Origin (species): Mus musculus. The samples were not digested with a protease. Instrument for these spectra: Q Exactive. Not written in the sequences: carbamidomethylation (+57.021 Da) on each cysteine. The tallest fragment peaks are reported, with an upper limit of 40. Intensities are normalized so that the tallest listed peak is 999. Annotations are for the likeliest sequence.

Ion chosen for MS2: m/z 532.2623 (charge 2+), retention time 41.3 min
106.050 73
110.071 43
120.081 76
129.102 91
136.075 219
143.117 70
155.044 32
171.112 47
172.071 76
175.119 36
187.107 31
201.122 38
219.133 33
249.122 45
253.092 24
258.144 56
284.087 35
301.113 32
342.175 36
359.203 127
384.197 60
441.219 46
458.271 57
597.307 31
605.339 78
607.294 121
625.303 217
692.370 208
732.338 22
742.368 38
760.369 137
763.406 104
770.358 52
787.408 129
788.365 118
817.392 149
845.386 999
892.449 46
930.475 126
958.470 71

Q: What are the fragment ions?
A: 106.050 is y1, 219.133 is y2, 384.197 is b3, 441.219 is b4, 625.303 is b6, 788.365 is b7, 845.386 is b8, 958.470 is b9, 201.122 is y2-H2O, 258.144 is y3-H2O, 607.294 is b6-H2O, 770.358 is b7-H2O, 597.307 is a6, 760.369 is a7, 817.392 is a8, 930.475 is a9, 143.117 is GL-CO internal, 171.112 is GL internal, 136.075 is imm(Y)

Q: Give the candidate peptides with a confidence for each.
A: (ac)-ANRGPSYGLS - 99%
Likely co-fragmented peptide: GNEASFVPSR (2+, m/z 532.26): 172.071 is b2, 175.119 is y1, 301.113 is b3, 359.203 is y3, 458.271 is y4, 605.339 is y5, 692.370 is y6, 763.406 is y7, 892.449 is y8